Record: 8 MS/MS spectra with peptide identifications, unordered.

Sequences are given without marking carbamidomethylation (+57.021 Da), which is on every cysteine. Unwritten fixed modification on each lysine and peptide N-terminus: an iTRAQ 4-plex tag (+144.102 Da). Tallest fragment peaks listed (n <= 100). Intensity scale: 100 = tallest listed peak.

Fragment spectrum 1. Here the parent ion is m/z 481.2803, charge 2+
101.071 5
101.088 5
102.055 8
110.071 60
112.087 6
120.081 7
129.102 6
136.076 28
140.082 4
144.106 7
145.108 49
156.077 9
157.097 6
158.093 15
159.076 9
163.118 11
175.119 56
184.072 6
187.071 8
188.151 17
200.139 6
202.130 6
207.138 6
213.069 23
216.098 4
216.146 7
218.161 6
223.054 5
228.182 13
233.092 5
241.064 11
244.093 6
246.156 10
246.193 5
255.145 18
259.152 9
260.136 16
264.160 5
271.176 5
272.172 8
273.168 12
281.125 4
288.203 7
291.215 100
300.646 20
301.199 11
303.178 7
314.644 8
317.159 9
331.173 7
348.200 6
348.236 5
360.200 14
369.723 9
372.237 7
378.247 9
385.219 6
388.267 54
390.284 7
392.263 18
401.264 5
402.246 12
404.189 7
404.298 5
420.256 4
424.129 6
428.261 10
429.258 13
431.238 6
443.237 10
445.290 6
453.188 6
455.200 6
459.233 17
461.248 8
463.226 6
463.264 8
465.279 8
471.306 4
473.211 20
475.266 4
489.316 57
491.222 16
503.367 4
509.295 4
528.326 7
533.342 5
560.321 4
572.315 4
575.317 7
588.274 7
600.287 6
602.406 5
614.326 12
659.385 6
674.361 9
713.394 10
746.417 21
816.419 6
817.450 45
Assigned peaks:
y1+ 175.119
y2+ 288.203
y3+ 402.246
y6+ 659.385
y7+ 746.417
b1+ 216.146
b2+ 303.178
b3+ 360.200
b4+ 461.248
b5+ 560.321
b6+ 674.361
y1-NH3+ 158.093
y2-NH3+ 271.176
y3-NH3+ 385.219
b4-H2O+ 443.237
a1+ 188.151
imm R-NH3 112.087
intact tag 145.108
Match: ASGTVNIR
Estimated probability: 99%
Molecular formula: C37[13C]3H72N13[15N]O13 | Theoretical neutral mass: 960.5474 Da | Matched intensity: 21% | Bond coverage: 7 of 7 | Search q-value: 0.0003 | Species: Mus musculus | Order not fixed by the main ion series: none

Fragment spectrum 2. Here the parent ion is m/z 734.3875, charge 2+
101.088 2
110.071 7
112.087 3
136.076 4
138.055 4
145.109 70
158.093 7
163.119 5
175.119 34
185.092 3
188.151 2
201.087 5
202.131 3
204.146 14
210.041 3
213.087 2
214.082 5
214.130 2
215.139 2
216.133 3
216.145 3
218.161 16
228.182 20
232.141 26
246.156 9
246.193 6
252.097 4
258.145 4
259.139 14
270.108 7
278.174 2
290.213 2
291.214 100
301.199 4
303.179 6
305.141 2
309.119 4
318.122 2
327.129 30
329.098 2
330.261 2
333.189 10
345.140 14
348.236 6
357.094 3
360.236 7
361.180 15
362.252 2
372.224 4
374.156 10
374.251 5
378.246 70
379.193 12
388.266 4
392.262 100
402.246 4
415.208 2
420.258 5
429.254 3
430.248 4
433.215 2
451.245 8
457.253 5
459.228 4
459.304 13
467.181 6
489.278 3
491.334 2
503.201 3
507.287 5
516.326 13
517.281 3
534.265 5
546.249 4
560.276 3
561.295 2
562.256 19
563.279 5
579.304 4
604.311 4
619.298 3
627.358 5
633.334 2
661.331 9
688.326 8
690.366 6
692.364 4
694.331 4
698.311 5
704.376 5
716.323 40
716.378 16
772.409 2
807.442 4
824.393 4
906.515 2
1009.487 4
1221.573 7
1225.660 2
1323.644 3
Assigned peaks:
y1+ 291.214
y2+ 362.252
y3+ 459.304
y4+ 516.326
y6+ 807.442
y7+ 906.515
b1+ 232.141
b4+ 433.215
b5+ 562.256
b6+ 661.331
b7+ 824.393
y5-NH3+ 627.358
b4-H2O+ 415.208
a1+ 204.146
a5+ 534.265
a6+ 633.334
imm Y 136.076
intact tag 145.109
Match: SGSGEVYQGPAK
Estimated probability: 99%
Molecular formula: C58[13C]6H102N16[15N]2O21 | Theoretical neutral mass: 1466.7609 Da | Matched intensity: 30% | Bond coverage: 9 of 11 | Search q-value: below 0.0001 | Species: Mus musculus | Order not fixed by the main ion series: G2-G4

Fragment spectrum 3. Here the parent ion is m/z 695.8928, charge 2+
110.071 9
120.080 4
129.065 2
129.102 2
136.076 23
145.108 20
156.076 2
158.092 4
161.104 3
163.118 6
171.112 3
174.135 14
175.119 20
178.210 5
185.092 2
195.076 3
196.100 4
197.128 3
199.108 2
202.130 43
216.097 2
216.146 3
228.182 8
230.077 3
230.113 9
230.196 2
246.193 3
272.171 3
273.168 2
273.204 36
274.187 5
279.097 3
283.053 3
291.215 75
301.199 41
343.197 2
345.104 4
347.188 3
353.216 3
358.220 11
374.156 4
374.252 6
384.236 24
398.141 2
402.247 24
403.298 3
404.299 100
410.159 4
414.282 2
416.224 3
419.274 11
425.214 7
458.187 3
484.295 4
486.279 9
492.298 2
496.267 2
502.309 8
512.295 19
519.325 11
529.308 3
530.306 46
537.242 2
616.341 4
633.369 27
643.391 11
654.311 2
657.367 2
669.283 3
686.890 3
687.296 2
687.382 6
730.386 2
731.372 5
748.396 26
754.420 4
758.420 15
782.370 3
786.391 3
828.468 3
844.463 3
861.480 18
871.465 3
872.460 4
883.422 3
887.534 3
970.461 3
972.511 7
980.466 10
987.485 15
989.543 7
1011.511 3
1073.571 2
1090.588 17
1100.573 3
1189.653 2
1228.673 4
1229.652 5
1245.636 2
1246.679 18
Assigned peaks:
y1+ 291.215
y2+ 404.299
y3+ 519.325
y4+ 633.369
y5+ 748.396
y6+ 861.480
y7+ 989.543
y8+ 1090.588
y9+ 1189.653
b1+ 202.130
b2+ 301.199
b3+ 402.247
b4+ 530.306
b5+ 643.391
b6+ 758.420
b7+ 872.460
b8+ 987.485
b9+ 1100.573
y1-NH3+ 274.187
y4-NH3+ 616.341
y5-H2O+ 730.386
y5-NH3+ 731.372
y7-NH3+ 972.511
b3-H2O+ 384.236
b4-H2O+ 512.295
b8-NH3+ 970.461
a1+ 174.135
a2+ 273.204
a3+ 374.252
a4+ 502.309
a7+ 844.463
p-H2O++ 686.890
p-NH3++ 687.382
internal-DN 230.077
internal-TQ 230.113
internal-TQI 343.197
internal-DND 345.104
internal-IDND 458.187
intact tag 145.108
Match: GVTQIDNDLK
Estimated probability: 99%
Molecular formula: C54[13C]6H103N15[15N]2O20 | Theoretical neutral mass: 1389.7707 Da | Matched intensity: 71% | Bond coverage: 9 of 9 | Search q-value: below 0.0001 | Species: Mus musculus | Order not fixed by the main ion series: none

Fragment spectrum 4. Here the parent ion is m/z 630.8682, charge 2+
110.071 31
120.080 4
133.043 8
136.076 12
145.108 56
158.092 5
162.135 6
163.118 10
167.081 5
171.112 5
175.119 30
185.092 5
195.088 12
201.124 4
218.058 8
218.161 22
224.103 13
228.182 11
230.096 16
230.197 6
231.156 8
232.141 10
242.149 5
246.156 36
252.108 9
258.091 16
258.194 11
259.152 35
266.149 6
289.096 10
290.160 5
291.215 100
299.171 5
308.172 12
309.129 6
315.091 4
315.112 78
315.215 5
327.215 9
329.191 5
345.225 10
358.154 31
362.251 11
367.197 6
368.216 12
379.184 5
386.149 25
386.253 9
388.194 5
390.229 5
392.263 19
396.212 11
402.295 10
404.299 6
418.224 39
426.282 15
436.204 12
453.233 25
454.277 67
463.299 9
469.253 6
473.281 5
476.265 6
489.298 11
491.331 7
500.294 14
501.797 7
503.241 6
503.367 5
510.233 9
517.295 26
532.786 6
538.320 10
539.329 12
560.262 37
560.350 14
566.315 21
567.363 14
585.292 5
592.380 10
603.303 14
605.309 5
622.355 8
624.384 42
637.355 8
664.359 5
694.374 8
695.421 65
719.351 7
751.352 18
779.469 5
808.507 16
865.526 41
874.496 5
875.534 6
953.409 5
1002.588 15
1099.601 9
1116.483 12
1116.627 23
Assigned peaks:
y1+ 291.215
y2+ 454.277
y3+ 567.363
y4+ 624.384
y5+ 695.421
y6+ 808.507
y7+ 865.526
y8+ 1002.588
y8++ 501.797
b1+ 259.152
b2+ 396.212
b3+ 453.233
b4+ 566.315
b5+ 637.355
b6+ 694.374
b2-NH3+ 379.184
b3-NH3+ 436.204
a1+ 231.156
a2+ 368.216
a4+ 538.320
p-NH3++ 622.355
internal-GIA 242.149
internal-GIAG 299.171
internal-HGI 308.172
imm H 110.071
imm Y 136.076
intact tag 145.108
Match: NHGIAGLYK
Estimated probability: 99%
Molecular formula: C52[13C]6H93N15[15N]2O14 | Theoretical neutral mass: 1259.7230 Da | Matched intensity: 43% | Bond coverage: 8 of 8 | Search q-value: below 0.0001 | Species: Mus musculus | Order not fixed by the main ion series: none

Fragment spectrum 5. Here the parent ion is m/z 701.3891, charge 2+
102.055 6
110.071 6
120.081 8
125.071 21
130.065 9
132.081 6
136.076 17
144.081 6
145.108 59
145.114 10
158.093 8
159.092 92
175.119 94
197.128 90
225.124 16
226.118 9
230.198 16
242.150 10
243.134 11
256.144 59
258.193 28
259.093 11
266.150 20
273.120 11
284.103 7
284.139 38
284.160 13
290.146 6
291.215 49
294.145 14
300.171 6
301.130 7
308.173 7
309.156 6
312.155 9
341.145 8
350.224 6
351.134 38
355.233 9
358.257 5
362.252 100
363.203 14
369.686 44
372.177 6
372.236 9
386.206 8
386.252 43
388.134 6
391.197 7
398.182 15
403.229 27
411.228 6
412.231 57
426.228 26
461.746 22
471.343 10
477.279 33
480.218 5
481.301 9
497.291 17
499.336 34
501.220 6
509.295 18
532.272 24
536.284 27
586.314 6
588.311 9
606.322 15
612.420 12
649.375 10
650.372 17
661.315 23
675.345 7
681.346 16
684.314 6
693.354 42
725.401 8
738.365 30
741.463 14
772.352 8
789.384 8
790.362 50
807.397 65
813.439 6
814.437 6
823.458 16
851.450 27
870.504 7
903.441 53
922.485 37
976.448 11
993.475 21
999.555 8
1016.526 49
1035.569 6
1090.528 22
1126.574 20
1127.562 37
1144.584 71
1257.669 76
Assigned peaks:
y1+ 175.119
y2+ 290.146
y3+ 403.229
y4+ 532.272
y5+ 661.315
y6+ 790.362
y7+ 903.441
y8+ 1016.526
y9+ 1144.584
b1+ 258.193
b2+ 386.252
b3+ 499.336
b4+ 612.420
b5+ 741.463
b6+ 870.504
b7+ 999.555
y1-NH3+ 158.093
y2-NH3+ 273.120
y3-NH3+ 386.206
y6-H2O+ 772.352
y9-H2O+ 1126.574
y9-NH3+ 1127.562
a1+ 230.198
a2+ 358.257
a3+ 471.343
internal-QLL 355.233
internal-LEE 372.177
internal-EEE 388.134
internal-LEEE 501.220
imm E 102.055
intact tag 145.108
Match: IQLLEEELDR
Estimated probability: 99%
Molecular formula: C58[13C]3H104N15[15N]O21 | Theoretical neutral mass: 1400.7633 Da | Matched intensity: 34% | Bond coverage: 9 of 9 | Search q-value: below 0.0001 | Species: Mus musculus | Order not fixed by the main ion series: none

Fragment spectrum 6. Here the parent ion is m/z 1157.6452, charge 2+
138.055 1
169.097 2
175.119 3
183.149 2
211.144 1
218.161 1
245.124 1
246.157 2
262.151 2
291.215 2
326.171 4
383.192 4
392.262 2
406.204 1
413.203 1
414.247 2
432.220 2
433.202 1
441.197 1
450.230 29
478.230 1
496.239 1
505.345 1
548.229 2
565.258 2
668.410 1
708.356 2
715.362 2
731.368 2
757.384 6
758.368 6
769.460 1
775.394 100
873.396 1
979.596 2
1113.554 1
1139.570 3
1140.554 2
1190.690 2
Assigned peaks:
y1+ 291.215
y2+ 392.262
y3+ 505.345
y4+ 668.410
y5+ 769.460
y7+ 979.596
y9+ 1190.690
b1+ 246.157
b3+ 414.247
a1+ 218.161
Match: TPAPSPQTSLPNPITYLTK
Estimated probability: 90%
Molecular formula: C100[13C]6H172N24[15N]2O31 | Theoretical neutral mass: 2313.2824 Da | Matched intensity: 8% | Bond coverage: 9 of 18 | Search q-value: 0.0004 | Species: Mus musculus | Order not fixed by the main ion series: P2-A3, P4-L10, P11-N12, P13-I14

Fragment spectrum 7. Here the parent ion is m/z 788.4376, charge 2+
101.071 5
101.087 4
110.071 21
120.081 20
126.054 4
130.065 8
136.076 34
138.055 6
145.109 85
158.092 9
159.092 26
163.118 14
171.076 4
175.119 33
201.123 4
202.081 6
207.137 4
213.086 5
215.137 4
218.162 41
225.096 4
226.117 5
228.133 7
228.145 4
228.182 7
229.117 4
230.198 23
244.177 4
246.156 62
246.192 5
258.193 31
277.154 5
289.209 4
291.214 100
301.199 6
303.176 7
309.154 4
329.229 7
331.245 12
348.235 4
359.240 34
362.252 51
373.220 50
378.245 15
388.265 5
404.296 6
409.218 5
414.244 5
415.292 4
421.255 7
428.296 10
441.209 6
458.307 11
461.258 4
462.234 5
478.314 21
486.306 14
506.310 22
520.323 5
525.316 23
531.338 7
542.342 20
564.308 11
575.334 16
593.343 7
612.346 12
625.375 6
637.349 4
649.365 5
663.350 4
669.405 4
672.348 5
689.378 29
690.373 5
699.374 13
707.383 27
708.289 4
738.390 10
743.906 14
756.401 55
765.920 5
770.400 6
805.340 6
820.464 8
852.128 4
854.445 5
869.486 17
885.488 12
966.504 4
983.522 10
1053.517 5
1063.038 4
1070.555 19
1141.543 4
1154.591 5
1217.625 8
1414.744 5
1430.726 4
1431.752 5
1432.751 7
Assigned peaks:
y1+ 291.214
y2+ 362.252
y3+ 525.316
y4+ 612.346
y5+ 699.374
y6+ 756.401
y7+ 869.486
y8+ 983.522
y9+ 1070.555
y10+ 1217.625
b1+ 246.156
b2+ 359.240
b3+ 506.310
b4+ 593.343
b5+ 707.383
b6+ 820.464
y6-H2O+ 738.390
y8-NH3+ 966.504
y9-NH3+ 1053.517
b4-H2O+ 575.334
b5-H2O+ 689.378
a1+ 218.162
a2+ 331.245
a3+ 478.314
internal-SN 202.081
internal-NL 228.133
internal-LFSN 462.234
imm F 120.081
imm Y 136.076
intact tag 145.109
Match: TLFSNLGSSYAK
Estimated probability: 99%
Molecular formula: C66[13C]6H114N16[15N]2O21 | Theoretical neutral mass: 1574.8548 Da | Matched intensity: 57% | Bond coverage: 11 of 11 | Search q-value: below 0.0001 | Species: Mus musculus | Order not fixed by the main ion series: none

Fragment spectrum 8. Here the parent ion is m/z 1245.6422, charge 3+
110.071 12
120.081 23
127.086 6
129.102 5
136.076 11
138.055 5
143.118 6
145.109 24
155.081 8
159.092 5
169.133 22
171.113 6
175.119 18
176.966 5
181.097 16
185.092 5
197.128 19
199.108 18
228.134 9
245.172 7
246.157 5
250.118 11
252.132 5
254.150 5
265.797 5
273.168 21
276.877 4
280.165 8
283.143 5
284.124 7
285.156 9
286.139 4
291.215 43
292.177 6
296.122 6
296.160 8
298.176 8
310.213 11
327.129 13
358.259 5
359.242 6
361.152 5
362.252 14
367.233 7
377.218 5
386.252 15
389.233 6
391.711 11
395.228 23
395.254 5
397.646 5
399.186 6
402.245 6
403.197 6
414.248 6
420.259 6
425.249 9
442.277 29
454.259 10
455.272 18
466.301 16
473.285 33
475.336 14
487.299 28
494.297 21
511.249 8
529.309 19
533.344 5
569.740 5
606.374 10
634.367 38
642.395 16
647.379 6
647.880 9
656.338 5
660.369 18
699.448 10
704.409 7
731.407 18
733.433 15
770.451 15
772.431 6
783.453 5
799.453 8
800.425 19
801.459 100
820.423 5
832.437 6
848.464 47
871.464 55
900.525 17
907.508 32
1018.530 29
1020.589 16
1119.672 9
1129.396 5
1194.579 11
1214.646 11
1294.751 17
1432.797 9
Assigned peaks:
y1+ 175.119
y4+ 442.277
y5+ 529.309
y6+ 642.395
y7+ 770.451
y8+ 907.508
y8++ 454.259
y9+ 1020.589
y10+ 1119.672
y13+ 1432.797
b1+ 273.168
b2+ 386.252
b3+ 473.285
b6+ 800.425
b7+ 871.464
b8+ 1018.530
b10+ 1214.646
y4-NH3+ 425.249
y7-NH3++ 377.218
b3-H2O+ 455.272
a1+ 245.172
a2+ 358.259
a6+ 772.431
internal-LSP-H2O 280.165
internal-SPT 286.139
internal-LSP 298.176
internal-PVL 310.213
internal-PTEA 399.186
internal-PVLVG 466.301
imm H 110.071
imm F 120.081
intact tag 145.109
Match: QLSPTEAFPVLVGDMDNSGSLNAQVIHQLSPGLR
Estimated probability: 90%
Molecular formula: C160[13C]3H264N45[15N]O52S | Theoretical neutral mass: 3733.9219 Da | Matched intensity: 39% | Bond coverage: 16 of 33 | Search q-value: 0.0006 | Species: Mus musculus | Order not fixed by the main ion series: P4-E6, P9-V10, L11-L21, N22-Q24, P31-L33

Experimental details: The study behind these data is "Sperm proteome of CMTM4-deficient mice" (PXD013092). Origin (species): Mus musculus. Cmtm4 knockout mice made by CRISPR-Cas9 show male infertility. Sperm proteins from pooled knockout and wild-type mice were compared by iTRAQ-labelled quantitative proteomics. Recorded for this sample: material: sperm; itraq mix: Cmtm4 knockout and wild type. Proteins were subjected to digestion with trypsin. For these measurements the instrument was Q Exactive.